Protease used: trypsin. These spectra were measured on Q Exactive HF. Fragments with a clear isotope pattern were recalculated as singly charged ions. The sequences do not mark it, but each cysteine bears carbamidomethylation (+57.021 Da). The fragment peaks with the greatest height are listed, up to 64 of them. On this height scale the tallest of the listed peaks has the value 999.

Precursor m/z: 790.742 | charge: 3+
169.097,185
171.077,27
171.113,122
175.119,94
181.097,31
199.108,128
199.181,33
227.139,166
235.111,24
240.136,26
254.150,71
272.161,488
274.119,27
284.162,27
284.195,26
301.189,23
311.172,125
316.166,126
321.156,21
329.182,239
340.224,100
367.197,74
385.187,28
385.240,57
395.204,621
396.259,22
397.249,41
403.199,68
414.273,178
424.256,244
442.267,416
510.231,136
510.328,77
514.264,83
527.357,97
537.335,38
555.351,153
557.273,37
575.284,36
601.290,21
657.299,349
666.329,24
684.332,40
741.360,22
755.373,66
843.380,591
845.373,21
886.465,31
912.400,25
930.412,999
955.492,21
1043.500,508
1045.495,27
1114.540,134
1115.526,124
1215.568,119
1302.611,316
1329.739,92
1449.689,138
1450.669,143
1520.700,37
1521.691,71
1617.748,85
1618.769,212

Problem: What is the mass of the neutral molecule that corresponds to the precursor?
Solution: 2369.204 Da, obtained as 3 × (m/z − 1.00728).

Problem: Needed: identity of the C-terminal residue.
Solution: Arginine [R].

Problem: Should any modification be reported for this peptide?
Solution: Nope.

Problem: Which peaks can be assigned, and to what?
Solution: 175.119 y1, 395.204 y3, 510.231 y4, 657.299 y5, 843.380 y6, 930.412 y7, 1043.500 y8, 1114.540 y9, 1302.611 y11, 1449.689 y12, 272.161 b3, 385.240 b4, 442.267 b5, 555.351 b6, 321.156 y2-NH3, 912.400 y7-H2O, 254.150 b3-H2O, 424.256 b5-H2O, 537.335 b6-H2O, 414.273 a5, 527.357 a6, 169.097 internal PA, 171.113 internal LG, 181.097 internal PT-H2O, 199.108 internal PT, 274.119 internal SW, 284.195 internal LLG, 316.166 internal PAF, 367.197 internal PTPA, 403.199 internal PAFS, 514.264 internal PTPAF, 575.284 internal PAFSTA

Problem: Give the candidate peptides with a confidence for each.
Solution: SALLGIPTPAFSTALSWFDGYR 99%

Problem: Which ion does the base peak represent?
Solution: The peak at m/z 930.412 is the ion y7, which here means the last 7 residues (SWFDGYR), charge 1+.

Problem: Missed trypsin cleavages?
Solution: None were missed.

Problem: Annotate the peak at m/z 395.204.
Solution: m/z 395.204 is assigned as y3, that is, the last 3 residues (GYR), charge 1+.

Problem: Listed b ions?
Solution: b3, b4, b5 and b6.